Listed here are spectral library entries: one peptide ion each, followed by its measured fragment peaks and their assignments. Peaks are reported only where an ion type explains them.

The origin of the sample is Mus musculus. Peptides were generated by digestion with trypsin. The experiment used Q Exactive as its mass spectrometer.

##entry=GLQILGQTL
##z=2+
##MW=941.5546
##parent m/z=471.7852
m/e | height | label
101.071 | 929 | immonium Q
132.102 | 579 | y_1
143.118 | 929 | a_2
171.113 | 500 | b_2
186.087 | 230 | internal GQ
199.180 | 170 | internal IL-CO
215.139 | 150 | y_2-H2O
227.175 | 350 | internal IL
230.114 | 30 | internal QT
233.150 | 619 | y_2
242.150 | 160 | internal LQ
271.177 | 60 | a_3
284.197 | 40 | internal ILG
287.135 | 150 | internal GQT
299.171 | 999 | b_3
343.198 | 80 | y_3-H2O
355.234 | 50 | internal LQI
384.260 | 80 | a_4
395.228 | 60 | b_4-NH3
400.219 | 310 | y_4-H2O
412.256 | 360 | b_4
497.344 | 40 | a_5
513.304 | 140 | y_5-H2O
525.342 | 60 | b_5
531.314 | 40 | y_5
582.362 | 30 | b_6
626.385 | 50 | y_6-H2O
710.415 | 30 | b_7
754.440 | 40 | y_7-H2O
Certainty: near certain, 99%

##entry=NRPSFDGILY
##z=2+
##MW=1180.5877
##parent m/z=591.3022
m/e | height | label
120.081 | 50 | immonium F
136.076 | 220 | immonium Y
182.081 | 470 | y_1
254.125 | 60 | b_2-NH3
271.152 | 90 | b_2
295.165 | 390 | y_2
359.170 | 20 | b_6²⁺
379.166 | 10 | b_7-NH3²⁺
387.680 | 60 | b_7²⁺
444.224 | 40 | b_8²⁺
455.235 | 30 | b_4
602.306 | 20 | b_5
717.333 | 130 | b_6
774.352 | 639 | b_7
859.442 | 529 | a_8
870.416 | 30 | b_8-NH3
887.436 | 999 | b_8
972.525 | 150 | a_9
1000.520 | 200 | b_9
Certainty: near certain, 99%